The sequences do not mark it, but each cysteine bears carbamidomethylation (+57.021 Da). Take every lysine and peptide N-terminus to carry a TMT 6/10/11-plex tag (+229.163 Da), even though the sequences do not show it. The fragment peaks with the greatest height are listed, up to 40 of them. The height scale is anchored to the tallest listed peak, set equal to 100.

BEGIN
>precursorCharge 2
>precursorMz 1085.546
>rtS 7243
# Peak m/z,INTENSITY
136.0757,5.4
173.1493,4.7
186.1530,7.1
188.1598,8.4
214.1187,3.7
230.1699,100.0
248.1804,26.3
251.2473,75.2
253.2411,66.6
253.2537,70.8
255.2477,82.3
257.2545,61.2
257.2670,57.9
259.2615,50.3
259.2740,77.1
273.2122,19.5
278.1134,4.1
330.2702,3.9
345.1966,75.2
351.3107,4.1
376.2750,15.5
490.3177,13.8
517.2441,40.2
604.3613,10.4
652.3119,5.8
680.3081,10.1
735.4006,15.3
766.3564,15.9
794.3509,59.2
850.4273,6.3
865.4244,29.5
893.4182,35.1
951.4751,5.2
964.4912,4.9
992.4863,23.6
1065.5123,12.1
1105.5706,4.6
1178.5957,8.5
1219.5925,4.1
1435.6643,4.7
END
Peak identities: immonium Y at 136.0757; tag ion at 230.1699; b1 at 345.1966; y1 at 376.2750; y2 at 490.3177; b3 at 517.2441; y3 at 604.3613; a4 at 652.3119; b4 at 680.3081; y4 at 735.4006; a5 at 766.3564; b5 at 794.3509; y5 at 850.4273; a6 at 865.4244; b6 at 893.4182; y6 at 951.4751; a7 at 964.4912; b7 at 992.4863; y7 at 1065.5123; b8 at 1105.5706; y8 at 1178.5957
First choice: N[Deamidated]GDYNVVINTDMNNK (prob. 99%)
Formula: C86[13C]8H150N22[15N]2O32S
Bond coverage: 13 of 14
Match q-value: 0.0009
Source protein: Vitellogenin domain-containing protein (MGAL_10B076141, A0A8B6HLJ4)
Neutral mass: 2169.077 Da
Residues the ladder does not order: G2-D3

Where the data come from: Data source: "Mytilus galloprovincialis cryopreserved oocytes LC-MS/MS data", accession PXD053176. organism=Mytilus galloprovincialis. Digestion of the proteins employed trypsin. The data come from LTQ Orbitrap Elite.